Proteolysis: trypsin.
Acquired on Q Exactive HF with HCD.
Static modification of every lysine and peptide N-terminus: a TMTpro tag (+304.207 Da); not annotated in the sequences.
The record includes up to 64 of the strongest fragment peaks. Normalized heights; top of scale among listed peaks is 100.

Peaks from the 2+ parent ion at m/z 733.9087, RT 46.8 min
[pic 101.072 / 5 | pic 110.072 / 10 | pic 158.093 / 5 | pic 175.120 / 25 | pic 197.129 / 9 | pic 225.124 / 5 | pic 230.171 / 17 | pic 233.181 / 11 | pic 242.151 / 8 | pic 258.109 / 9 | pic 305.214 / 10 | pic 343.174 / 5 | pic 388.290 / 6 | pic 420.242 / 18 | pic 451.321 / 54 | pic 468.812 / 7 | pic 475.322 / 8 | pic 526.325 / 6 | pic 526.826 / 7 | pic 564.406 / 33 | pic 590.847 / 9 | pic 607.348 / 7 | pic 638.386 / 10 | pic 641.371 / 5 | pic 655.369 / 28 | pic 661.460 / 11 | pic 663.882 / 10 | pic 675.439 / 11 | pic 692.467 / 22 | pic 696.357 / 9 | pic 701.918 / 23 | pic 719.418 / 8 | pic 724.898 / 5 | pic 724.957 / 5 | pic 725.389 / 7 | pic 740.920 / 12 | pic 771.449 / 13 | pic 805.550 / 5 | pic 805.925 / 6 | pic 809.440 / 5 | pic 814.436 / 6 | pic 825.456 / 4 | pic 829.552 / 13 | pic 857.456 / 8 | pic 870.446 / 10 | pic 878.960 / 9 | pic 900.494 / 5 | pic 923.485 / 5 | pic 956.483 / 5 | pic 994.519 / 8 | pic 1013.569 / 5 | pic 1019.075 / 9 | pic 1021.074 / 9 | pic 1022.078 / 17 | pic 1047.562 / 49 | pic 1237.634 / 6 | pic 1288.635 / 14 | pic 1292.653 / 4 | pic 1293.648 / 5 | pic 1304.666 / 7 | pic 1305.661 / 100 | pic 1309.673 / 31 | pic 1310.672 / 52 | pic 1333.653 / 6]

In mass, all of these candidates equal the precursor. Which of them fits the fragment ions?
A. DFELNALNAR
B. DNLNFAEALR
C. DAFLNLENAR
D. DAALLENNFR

Option A.

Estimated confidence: probable
Assigned peaks: y1-NH3 at 158.09, y1 at 175.12, tag ion at 305.21, y3-NH3 at 343.17, b1 at 420.24, b3 at 696.36, precursor-H2O^2+ at 724.90, precursor-NH3^2+ at 725.39, y7 at 771.45, b4 at 809.44, y8 at 900.49, b5 at 923.49, b6 at 994.52, y9 at 1047.56